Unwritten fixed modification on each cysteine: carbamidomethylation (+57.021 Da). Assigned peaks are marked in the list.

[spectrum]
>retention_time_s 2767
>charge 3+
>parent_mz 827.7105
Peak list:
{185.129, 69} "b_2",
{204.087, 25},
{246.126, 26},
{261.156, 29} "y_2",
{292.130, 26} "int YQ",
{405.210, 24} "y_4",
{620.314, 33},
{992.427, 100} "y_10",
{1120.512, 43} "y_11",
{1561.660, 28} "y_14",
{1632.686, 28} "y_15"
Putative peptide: AISSYQQAADYYKGEESNASGNK
Confidence in the match: 0.90
Alternative assignments: n/a
Theoretical neutral mass: 2480.1092 Da
Precursor error: +0.2 ppm
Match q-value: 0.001
Protein match: Alpha-soluble NSF attachment protein (DPMN_101682, A0A9D4R8J9)
Position in protein: 139-161
Protein's organism: Dreissena polymorpha

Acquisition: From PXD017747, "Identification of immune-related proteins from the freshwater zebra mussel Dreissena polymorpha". The sample material stems from Dreissena polymorpha. The protease used was trypsin. Run on Q Exactive HF.